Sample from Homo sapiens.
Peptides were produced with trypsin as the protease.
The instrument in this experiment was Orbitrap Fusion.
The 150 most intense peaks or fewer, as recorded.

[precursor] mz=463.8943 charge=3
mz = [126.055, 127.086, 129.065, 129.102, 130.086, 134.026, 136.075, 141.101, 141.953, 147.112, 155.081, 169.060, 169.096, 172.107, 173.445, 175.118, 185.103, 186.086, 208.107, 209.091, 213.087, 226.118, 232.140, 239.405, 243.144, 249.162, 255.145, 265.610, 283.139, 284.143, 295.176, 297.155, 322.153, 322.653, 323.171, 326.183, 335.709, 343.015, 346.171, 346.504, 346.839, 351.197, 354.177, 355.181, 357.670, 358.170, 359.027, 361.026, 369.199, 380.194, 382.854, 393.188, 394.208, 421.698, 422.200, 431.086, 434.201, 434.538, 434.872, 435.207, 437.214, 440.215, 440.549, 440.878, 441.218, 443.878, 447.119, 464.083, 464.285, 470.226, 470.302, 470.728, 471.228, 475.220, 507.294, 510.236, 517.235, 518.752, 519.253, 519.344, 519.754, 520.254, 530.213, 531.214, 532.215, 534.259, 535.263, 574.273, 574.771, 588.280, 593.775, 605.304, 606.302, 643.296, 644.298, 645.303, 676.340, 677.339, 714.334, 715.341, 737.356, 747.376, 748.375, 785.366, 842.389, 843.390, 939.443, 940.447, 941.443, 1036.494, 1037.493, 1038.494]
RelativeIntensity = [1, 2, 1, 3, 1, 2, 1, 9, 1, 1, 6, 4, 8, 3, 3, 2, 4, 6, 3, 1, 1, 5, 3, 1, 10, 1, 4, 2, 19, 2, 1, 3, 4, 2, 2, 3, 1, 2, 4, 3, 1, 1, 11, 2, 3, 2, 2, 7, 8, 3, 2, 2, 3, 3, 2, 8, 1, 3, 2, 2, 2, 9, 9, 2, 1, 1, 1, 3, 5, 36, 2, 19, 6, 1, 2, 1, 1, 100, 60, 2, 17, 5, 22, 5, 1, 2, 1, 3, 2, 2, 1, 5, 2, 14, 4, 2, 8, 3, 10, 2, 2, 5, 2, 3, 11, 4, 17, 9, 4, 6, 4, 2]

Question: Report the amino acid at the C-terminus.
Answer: Arginine (R)

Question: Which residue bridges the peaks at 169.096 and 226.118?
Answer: A difference of 57.022 is observed; it matches glycine (G), residue mass 57.021.

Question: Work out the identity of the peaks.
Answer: 127.09 [PG-CO internal] | 129.07 [GA internal] | 141.10 [a(2)] | 155.08 [PG internal] | 169.10 [b(2)] | 175.12 [y(1)] | 185.10 [y(3)²⁺] | 186.09 [GQ internal] | 208.11 [b(3)-H2O] | 226.12 [b(3)] | 232.14 [y(2)] | 265.61 [y(4)²⁺] | 283.14 [PGQ internal] | 284.14 [PGQ internal 13C] | 297.16 [PGAA internal] | 322.15 [y(5)²⁺] | 322.65 [y(5)²⁺ 13C] | 323.17 [QPP internal] | 326.18 [a(4)] | 354.18 [b(4)] | 355.18 [b(4) 13C] | 357.67 [y(6)²⁺] | 358.17 [y(6)²⁺ 13C] | 369.20 [y(3)] | 380.19 [PGQP internal] | 393.19 [y(7)²⁺] | 394.21 [PPGAA internal] | 421.70 [y(8)²⁺] | 422.20 [y(8)²⁺ 13C] | 434.20 [b(5)-NH3] | 440.22 [y(13)³⁺] | 440.55 [y(13)³⁺ 13C] | 470.23 [y(9)²⁺] | 470.73 [y(9)²⁺ 13C] | 471.23 [y(9)²⁺ 13C2] | 507.29 [PPGAAL internal] | 510.24 [y(10)-NH3²⁺] | 518.75 [y(10)²⁺] | 519.25 [y(10)²⁺ 13C] | 519.75 [y(10)²⁺ 13C2] | 520.25 [y(10)²⁺ 13C3] | 530.21 [y(4)] | 531.21 [y(4) 13C] | 532.22 [y(4) 13C2] | 574.27 [y(11)-NH3²⁺] | 574.77 [y(11)-NH3²⁺ 13C] | 588.28 [b(7)-NH3] | 605.30 [b(7)] | 606.30 [b(7) 13C] | 643.30 [y(5)] | 644.30 [y(5) 13C] | 645.30 [y(5) 13C2] | 676.34 [b(8)] | 677.34 [b(8) 13C] | 714.33 [y(6)] | 715.34 [y(6) 13C] | 747.38 [b(9)] | 748.38 [b(9) 13C] | 785.37 [y(7)] | 842.39 [y(8)] | 843.39 [y(8) 13C] | 939.44 [y(9)] | 940.45 [y(9) 13C] | 941.44 [y(9) 13C2] | 1036.49 [y(10)] | 1037.49 [y(10) 13C] | 1038.49 [y(10) 13C2]

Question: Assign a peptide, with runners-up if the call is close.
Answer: APGQPPGAALC[Carboxymethyl]HGR [0.99]